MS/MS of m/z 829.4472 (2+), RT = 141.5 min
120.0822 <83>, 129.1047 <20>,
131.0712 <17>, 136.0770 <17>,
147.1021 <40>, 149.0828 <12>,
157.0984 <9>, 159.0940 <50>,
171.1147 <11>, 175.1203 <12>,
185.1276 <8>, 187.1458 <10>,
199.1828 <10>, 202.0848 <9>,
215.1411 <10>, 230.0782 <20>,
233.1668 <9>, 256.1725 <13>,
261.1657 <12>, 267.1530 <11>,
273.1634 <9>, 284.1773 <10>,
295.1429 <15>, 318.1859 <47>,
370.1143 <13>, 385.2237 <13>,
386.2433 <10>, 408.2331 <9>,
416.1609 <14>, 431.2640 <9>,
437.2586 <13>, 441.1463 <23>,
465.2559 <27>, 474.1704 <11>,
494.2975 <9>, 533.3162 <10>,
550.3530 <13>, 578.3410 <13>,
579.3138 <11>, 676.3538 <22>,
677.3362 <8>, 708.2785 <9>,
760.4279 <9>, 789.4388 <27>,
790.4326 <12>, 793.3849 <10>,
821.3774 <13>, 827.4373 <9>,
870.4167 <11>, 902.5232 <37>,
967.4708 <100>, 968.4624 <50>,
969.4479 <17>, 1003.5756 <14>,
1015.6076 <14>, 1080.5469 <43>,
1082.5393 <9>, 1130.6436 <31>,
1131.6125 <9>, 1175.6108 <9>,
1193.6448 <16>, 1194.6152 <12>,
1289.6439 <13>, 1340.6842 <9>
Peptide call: GLFFILPC(cam)TDSFIK
Confidence: very high
Next best: none in contention
Molecular formula: C80H120N16O20S
Cleavages seen: 7 of 13
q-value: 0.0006
Organism: Homo sapiens
Residues whose order the peaks leave open: G1-L2, C8-D10, S11-K14
Ion assignments: {"120.0822": "imm. F", "129.1047": "y(1)-H2O", "171.1147": "b(2)", "318.1859": "b(3)", "408.2331": "int(LFF)", "437.2586": "a(4)", "465.2559": "b(4)", "474.1704": "int(PC(cam)TD)", "494.2975": "y(4)", "578.3410": "b(5)", "708.2785": "int(PC(cam)TDSF)", "870.4167": "y(7)", "967.4708": "y(8)", "1080.5469": "y(9)", "1175.6108": "y(10)-H2O", "1193.6448": "y(10)", "1340.6842": "y(11)"}

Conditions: Taxon: Homo sapiens. Urea lysis, FASP trypsin digestion; nanoLC (EASY nLC 1200, 30 cm C18, 150 min gradient) on Q Exactive HF-X, data-dependent acquisition, HCD top 60. Sample details: strain: HK-2; material: cells. Digested with trypsin. Precursor fragmentation: HCD.